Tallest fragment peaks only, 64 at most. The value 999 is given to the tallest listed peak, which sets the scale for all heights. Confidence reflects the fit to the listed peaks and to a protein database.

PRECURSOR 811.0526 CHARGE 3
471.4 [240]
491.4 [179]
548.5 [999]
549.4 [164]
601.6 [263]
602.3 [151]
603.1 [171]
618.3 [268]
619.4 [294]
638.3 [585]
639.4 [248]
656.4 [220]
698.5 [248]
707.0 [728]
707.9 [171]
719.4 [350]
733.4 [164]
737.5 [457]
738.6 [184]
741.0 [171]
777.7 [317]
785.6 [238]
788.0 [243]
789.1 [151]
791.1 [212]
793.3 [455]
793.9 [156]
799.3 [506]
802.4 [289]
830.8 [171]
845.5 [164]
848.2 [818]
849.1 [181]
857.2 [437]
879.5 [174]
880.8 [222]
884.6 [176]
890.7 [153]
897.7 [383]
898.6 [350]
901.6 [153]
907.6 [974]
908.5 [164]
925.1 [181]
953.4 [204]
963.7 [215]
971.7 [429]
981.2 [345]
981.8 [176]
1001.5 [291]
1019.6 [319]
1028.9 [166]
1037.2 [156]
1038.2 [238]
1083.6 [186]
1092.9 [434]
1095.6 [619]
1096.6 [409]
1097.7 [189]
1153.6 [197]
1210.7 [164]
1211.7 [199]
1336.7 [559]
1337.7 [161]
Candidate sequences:
  GDGQLFTGSGVTTDPNFVFNETK (prob. 99%)
Molecular formula: C107H159N27O38 | Monoisotopic mass: 2430.1339 Da | Explained intensity: 57% | Bonds covered: 12 of 22 | Precursor neutral mass: 2430.136 Da | Residues the ladder does not order: G1-L5, G8-V11, P15-N16, N20-E21, T22-K23
Interpreted peaks: b5 471.4; y4 491.4; y9²⁺ 548.5; b13-H2O²⁺ 602.3; b6 618.3; y5 638.3; y5 M+1 639.4; y11²⁺ 656.4; y12²⁺ 707.0; b7 719.4; y6 737.5; y6 M+1 738.6; b17²⁺ 848.2; y16²⁺ 857.2; y7 884.6; b18²⁺ 897.7; y17²⁺ 907.6; y18²⁺ 981.2; b11-H2O 1001.5; b11 1019.6; b21-H2O²⁺ 1083.6; b21²⁺ 1092.9; y9 1095.6; y9 M+1 1096.6; y10 1210.7; b14 1336.7; b14 M+1 1337.7

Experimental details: Organisms in this study: Bathymodiolus thermophilus and Bathymodiolus azoricus. Experimental condition: material: gill tissue. The protein sample was treated with trypsin for digestion. Fragment m/z values are accurate only to about 0.5.